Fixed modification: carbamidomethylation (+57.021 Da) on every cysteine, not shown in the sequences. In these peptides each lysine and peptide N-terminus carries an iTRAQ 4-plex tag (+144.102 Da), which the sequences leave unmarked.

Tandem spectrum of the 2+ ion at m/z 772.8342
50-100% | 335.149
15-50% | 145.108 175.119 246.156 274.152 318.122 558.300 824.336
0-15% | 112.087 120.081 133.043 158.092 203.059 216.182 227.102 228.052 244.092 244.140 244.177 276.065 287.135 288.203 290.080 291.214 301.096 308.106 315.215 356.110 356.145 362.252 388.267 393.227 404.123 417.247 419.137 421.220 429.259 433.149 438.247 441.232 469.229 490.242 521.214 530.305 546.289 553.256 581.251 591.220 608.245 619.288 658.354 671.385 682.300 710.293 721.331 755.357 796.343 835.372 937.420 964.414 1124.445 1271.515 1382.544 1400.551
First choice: EFCENLSADCR 99%
Mass error: +1.4 ppm | Matched intensity: 70% | Bonds covered: 9 of 10 | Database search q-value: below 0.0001 | From protein: Serine/threonine-protein phosphatase 2A 65 kDa regulatory subunit A alpha isoform (Ppp2r1a, Q76MZ3) | Taxon: Mus musculus | Neutral mass: 1543.654 Da | Order taken from the database: A8-D9
Peak labels:
- y2+, 335.149
- y1+, 175.119
- b1+, 274.152
- a1+, 246.156
- whole tag, 145.108
- b5+, 824.336
- y2-NH3+, 318.122
- b2+, 421.220
- y10+, 1271.515
- y7+, 835.372
- y1-NH3+, 158.092
- b4+, 710.293
- b3+, 581.251
- a3+, 553.256
- y5+, 608.245
- y9+, 1124.445
- y8+, 964.414
- int CEN, 404.123
- imm C(cam), 133.043
- y6+, 721.331
- y3-NH3+, 433.149
- int CE, 290.080
- int FC, 308.106
- int DC, 276.065
- imm F, 120.081
- imm R-NH3, 112.087
- y5-NH3+, 591.220
- y4+, 521.214
- a4+, 682.300
- a2+, 393.227
- a5+, 796.343
- int EN, 244.092
- b6+, 937.420

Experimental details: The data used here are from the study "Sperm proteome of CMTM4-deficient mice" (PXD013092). The sample originates from Mus musculus. Recorded for this sample: material: sperm; itraq mix: Cmtm4 knockout and wild type. Protein cleavage by trypsin. Instrument = Q Exactive.